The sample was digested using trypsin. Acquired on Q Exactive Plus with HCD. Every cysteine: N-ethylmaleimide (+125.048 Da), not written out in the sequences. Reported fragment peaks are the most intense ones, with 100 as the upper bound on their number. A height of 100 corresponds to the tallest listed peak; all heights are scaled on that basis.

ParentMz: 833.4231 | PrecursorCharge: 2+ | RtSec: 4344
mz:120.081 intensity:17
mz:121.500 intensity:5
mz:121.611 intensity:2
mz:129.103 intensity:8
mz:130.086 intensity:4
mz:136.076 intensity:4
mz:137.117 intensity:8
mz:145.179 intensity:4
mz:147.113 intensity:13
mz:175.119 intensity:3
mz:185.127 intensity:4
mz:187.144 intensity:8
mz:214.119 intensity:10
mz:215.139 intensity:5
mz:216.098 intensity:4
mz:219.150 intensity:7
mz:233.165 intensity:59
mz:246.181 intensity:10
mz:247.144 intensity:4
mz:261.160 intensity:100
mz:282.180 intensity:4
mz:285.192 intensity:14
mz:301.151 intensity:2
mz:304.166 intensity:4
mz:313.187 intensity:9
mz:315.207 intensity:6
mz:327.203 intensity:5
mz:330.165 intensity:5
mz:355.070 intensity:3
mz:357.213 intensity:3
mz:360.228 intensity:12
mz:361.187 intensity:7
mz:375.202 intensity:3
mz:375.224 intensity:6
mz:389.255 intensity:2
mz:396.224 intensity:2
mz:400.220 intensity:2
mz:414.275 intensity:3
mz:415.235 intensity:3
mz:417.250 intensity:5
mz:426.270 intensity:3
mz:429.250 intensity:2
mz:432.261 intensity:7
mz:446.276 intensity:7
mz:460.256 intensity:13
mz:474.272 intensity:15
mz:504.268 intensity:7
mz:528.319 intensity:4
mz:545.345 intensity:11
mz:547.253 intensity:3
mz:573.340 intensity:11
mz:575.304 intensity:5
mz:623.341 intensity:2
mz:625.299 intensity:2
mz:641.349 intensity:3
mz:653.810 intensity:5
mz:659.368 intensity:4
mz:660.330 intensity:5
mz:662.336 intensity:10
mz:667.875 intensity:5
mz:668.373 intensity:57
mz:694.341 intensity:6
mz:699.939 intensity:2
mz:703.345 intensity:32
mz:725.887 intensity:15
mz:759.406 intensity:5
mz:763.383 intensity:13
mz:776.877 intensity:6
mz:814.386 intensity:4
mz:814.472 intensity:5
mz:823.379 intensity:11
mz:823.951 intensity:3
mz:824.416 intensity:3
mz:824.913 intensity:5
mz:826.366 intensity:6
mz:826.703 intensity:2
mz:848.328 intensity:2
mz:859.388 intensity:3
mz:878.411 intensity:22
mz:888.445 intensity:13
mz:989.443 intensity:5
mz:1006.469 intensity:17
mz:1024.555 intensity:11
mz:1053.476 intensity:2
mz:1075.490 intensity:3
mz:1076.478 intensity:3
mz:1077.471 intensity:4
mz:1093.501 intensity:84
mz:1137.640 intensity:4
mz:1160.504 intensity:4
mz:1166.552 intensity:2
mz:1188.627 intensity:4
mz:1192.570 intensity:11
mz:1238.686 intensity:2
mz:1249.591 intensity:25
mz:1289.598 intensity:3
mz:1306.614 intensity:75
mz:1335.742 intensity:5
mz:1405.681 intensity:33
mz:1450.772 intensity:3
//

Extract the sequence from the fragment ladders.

A precursor at m/z 833.4231 with charge 2+ means a neutral mass of 1664.832 Da.

With water plus a proton (19.018) as the starting point, the y ladder from the C-terminus reads:
y1 147.113: +128.095 = K
y2 246.181: +99.068 = V
y3 375.224: +129.043 = E
y4 504.268: +129.044 = E
y5 575.304: +71.036 = A
y6 662.336: +87.032 = S
y7 763.383: +101.047 = T
y8 878.411: +115.028 = D
y9 1006.469: +128.058 = Q
y10 1093.501: +87.032 = S
y11 1192.570: +99.069 = V
y12 1249.591: +57.021 = G
y13 1306.614: +57.023 = G
y14 1405.681: +99.067 = V
Delta mass, final y ion to intact peptide (MH+): 260.16 = a gap that may be F + L/I (this step gives no order)

Starting from a proton (1.007), the b series reads from the N-terminus:
b2 261.160: +260.153 = a gap that may be F + L/I (this step gives no order)
b3 360.228: +99.068 = V
b4 417.250: +57.022 = G
b5 474.272: +57.022 = G
b6 573.340: +99.068 = V

Together the steps give (260.153 Da)VGGVSQDTSAEEVK, with each open stretch written as its mass.

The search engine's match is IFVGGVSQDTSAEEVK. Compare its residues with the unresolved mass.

The gap of 260.153 is IF, calculated 260.152.
Calculated mass 1664.826 Da; observed 1664.832 Da.

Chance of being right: 0.99
Interpreted peaks:
- b2, 261.160
- y10, 1093.501
- y13, 1306.614
- a2, 233.165
- y14, 1405.681
- y14 2+, 703.345
- y12, 1249.591
- y8, 878.411
- Imm-F, 120.081
- y9, 1006.469
- b5, 474.272
- y7, 763.383
- y1, 147.113
- b3, 360.228
- b6, 573.340
- y11, 1192.570
- a6, 545.345
- y6, 662.336
- int(VGG), 214.119
- y2, 246.181
- int(VGGV), 313.187
- y1-H2O, 129.103
- int(FV-CO), 219.150
- y4, 504.268
- int(FVGG), 361.187
- a5, 446.276
- y3, 375.224
- y15 2+, 776.877
- y14-H2O 2+, 694.341
- b4, 417.250
- parent-NH3 2+, 824.913
- y5, 575.304
- y13 2+, 653.810
- y9-NH3, 989.443
- y1-NH3, 130.086
- int(FV), 247.144
- int(SQ), 216.098
- int(FVG), 304.166
- y10 2+, 547.253
- y13-NH3, 1289.598
- y10-NH3, 1076.478
- parent-H2O 2+, 824.416
- y10-H2O, 1075.490
- y3-H2O, 357.213
- a4, 389.255
- int(GGVS), 301.151
- y12 2+, 625.299